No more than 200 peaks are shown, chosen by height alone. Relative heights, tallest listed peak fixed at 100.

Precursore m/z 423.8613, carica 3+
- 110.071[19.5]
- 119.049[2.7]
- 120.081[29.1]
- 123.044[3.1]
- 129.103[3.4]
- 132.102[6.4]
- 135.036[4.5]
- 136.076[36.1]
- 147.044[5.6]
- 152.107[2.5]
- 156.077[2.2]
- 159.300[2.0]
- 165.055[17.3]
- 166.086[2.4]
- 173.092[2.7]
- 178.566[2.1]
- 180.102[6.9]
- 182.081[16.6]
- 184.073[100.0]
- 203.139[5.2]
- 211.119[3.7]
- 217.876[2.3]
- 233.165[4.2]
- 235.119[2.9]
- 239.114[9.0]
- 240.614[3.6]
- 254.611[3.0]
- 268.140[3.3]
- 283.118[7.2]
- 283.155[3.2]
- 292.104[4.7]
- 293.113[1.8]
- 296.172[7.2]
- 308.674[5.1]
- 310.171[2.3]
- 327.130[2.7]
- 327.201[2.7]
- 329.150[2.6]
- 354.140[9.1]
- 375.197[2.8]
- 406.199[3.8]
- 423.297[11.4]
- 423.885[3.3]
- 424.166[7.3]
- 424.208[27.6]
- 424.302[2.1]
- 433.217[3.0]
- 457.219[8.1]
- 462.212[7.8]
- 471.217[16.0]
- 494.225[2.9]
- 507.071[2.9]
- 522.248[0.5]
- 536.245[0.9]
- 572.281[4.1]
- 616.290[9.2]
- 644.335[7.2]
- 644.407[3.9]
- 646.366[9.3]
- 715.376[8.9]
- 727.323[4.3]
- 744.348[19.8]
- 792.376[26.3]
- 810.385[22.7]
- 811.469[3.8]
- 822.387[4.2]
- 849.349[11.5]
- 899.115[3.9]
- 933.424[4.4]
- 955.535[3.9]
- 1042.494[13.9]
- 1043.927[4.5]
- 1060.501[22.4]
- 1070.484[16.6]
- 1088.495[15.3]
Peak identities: y1 +Y (182.08) | y2 +F (329.15) | y4 +RM (616.29) | y5 +Q (744.35) | b2 +HT (239.11) | b3 +D (354.14) | b7 (810.39) | b8++ +M (471.22) | b9 +F (1088.50) | y5-NH3 (727.32) | b5-H2O++ (254.61) | b7-H2O (792.38) | b8-H2O++ (462.21) | b9-H2O (1070.48) | a2 (211.12) | a9 (1060.50) | internal AT (173.09) | imm. H (110.07) | imm. F (120.08) | imm. Y (136.08)
First choice: HTDATQRMFY (secure)
PTMs: none
Elemental formula: C55H80N16O17S
Calculated monoisotopic mass: 1268.5608 Da
Explained intensity: 43%
Cleavages seen: 7 of 9
Order taken from the database: H1-T2, A4-T5

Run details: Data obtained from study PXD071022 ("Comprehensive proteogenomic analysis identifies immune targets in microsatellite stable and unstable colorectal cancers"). Material from Homo sapiens was analysed. The sample: material: primary tumor tissue (large intestine); clinical group: colorectal adenocarcinoma; extract: HLA class I peptides (W6/32 immunoprecipitation). Proteolytic digestion was not part of the sample preparation. Measurements were performed with Orbitrap Ascend as the instrument.